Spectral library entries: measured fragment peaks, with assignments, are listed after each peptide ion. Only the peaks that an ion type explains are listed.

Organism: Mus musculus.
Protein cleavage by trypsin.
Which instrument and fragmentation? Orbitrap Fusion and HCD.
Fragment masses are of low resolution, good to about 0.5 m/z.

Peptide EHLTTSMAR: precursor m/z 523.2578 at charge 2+
175.2 14 y1
249.2 88 b2-H2O
267.2 70 b2
362.3 21 b3-H2O
380.3 29 b3
381.3 6 b3 13C
459.0 35 y8²⁺
463.3 8 b4-H2O
464.3 15 y4
514.5 100 precursor-H2O²⁺
565.3 28 y5
651.3 9 b6-H2O
666.3 84 y6
667.3 29 y6 13C
761.4 4 y7-H2O
779.4 97 y7
780.4 40 y7 13C
899.5 2 y8-NH3
900.4 1 y8-NH3 13C
How sure: confident

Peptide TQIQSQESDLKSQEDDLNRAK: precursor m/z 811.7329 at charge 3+
129.1 7 y1-H2O
147.1 5 y1
212.2 4 b2-H2O
230.1 80 b2
343.3 14 b3
374.2 3 y3
454.2 3 b4-NH3
584.4 6 y5-NH3
601.2 7 y5
669.2 5 b6-NH3
673.6 5 b12²⁺
697.8 7 y18³⁺
735.5 12 y19³⁺
766.5 16 y13²⁺
806.1 33 precursor-H2O³⁺
929.6 6 y16-H2O²⁺
938.3 9 y16²⁺
982.1 63 y17²⁺
1037.2 31 y18-H2O²⁺
1046.1 52 y18²⁺
1093.6 12 y19-H2O²⁺
1102.7 100 y19²⁺
How sure: confident

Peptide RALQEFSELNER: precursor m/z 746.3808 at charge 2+
129.1 48 a1
157.0 64 y1-H2O
175.1 100 y1
401.3 15 y3-NH3
531.4 16 y4
598.3 19 b5
961.5 29 b8
1023.3 18 y8
1074.6 19 b9
1188.6 12 b10
1289.6 16 a11
1317.7 22 b11
1318.6 23 y11-NH3
How sure: confident